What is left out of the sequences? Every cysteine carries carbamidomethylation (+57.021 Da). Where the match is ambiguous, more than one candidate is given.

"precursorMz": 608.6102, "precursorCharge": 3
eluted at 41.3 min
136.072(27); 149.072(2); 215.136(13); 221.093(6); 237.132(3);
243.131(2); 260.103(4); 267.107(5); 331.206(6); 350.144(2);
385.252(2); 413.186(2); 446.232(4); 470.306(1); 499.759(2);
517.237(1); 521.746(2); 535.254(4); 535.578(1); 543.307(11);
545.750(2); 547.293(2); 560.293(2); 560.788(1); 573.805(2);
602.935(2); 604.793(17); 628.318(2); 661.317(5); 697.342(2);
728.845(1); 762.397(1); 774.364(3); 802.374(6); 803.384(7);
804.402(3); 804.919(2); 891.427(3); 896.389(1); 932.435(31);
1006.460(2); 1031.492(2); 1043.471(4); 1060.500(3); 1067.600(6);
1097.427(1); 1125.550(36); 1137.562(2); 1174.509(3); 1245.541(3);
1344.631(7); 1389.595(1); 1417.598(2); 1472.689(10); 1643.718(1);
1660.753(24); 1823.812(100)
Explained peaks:
1823.81	precursor
1660.75	y14
1472.69	y12
1344.63	y11
802.37	y13++
221.09	b2
602.94	precursor-NH3+++
1643.72	y14-NH3
Peptide call: YGMQVEAEREEEEPK (highly likely)
Formula: C76H118N20O30S
Calculated mass: 1822.8043 Da
Mass error: +2.4 ppm
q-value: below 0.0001
Protein: Predicted redox protein, regulator of disulfide bond formation (CSP5_1395, A0A1N5VKS8)
Location: 70-84
Protein's organism: Cuniculiplasma divulgatum

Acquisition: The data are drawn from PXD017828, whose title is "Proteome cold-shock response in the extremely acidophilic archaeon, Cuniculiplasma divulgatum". The sample originates from Cuniculiplasma divulgatum. The sample: strain: S5 (JCM 30642T); material: cells; medium: modified DSMZ medium 88. Proteins were cut into peptides with trypsin.